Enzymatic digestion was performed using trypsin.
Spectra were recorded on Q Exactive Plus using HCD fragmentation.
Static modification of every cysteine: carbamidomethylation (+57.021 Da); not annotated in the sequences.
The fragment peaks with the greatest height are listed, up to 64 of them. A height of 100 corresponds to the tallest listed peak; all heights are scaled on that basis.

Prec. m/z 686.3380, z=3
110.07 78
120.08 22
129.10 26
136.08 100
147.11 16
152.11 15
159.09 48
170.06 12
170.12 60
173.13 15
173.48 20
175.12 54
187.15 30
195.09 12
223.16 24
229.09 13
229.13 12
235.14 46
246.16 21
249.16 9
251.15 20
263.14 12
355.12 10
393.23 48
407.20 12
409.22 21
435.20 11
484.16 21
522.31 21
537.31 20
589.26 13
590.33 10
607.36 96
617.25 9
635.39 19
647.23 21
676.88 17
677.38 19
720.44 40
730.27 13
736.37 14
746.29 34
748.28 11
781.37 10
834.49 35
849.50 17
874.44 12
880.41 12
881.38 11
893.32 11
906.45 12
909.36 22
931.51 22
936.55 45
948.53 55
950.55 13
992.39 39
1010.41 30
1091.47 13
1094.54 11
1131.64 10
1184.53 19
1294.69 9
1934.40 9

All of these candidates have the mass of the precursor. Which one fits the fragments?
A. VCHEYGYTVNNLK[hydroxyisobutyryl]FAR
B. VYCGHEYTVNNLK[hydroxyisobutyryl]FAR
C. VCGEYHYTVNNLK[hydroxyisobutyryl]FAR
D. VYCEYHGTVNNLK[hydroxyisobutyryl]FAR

The answer is B. The number of matched b and y ions is 10 for A, 12 for B, 10 for C and 10 for D.

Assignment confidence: 90%
Fragment annotation:
136.08	Imm-Y
607.36	y4
110.07	Imm-H
948.53	y7
175.12	y1
393.23	y3
235.14	a2
720.44	y5
992.39	b8-H2O
834.49	y6
746.29	b6
1010.41	b8
120.08	Imm-F
909.36	b7
931.51	y7-NH3
484.16	int. CGHE
246.16	y2
229.09	int. NN
589.26	a5
1091.47	b9-H2O
263.14	b2
229.13	y2-NH3
195.09	int. GH
590.33	y4-NH3
1131.64	y9-NH3
355.12	int. CGH
1294.69	y10-NH3
617.25	b5